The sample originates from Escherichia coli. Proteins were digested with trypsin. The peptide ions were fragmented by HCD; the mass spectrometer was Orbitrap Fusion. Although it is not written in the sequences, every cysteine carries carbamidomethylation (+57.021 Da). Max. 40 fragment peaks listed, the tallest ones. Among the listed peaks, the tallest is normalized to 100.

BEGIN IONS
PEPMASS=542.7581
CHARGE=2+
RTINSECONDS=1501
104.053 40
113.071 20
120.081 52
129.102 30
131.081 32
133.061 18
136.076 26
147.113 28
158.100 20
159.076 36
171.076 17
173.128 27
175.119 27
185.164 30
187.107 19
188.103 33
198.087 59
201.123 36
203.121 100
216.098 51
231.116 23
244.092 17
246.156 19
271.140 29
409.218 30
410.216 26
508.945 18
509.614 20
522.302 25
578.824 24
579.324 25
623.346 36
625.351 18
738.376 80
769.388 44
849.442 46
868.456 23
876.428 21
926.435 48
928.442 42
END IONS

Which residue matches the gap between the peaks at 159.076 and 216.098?
A difference of 57.022 is observed; it matches glycine (G), residue mass 57.021.

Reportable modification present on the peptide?
Modifications to report: none.

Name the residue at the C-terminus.
Arginine [R].

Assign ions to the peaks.
| m/z | ion |
|---|---|
| 175.12 | y1 |
| 246.16 | y2 |
| 409.22 | y3 |
| 522.30 | y4 |
| 623.35 | y5 |
| 738.38 | y6 |
| 926.44 | y8 |
| 159.08 | b2 |
| 216.10 | b3 |
| 198.09 | b3-H2O |
| 131.08 | a2 |
| 188.10 | a3 |
| 104.05 | imm. M |
| 136.08 | imm. Y |

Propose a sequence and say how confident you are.
ASGMDTLYAR
Conf.: confident

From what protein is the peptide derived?
Glucans biosynthesis glucosyltransferase H (mdoH, P62518), residues 378 to 387.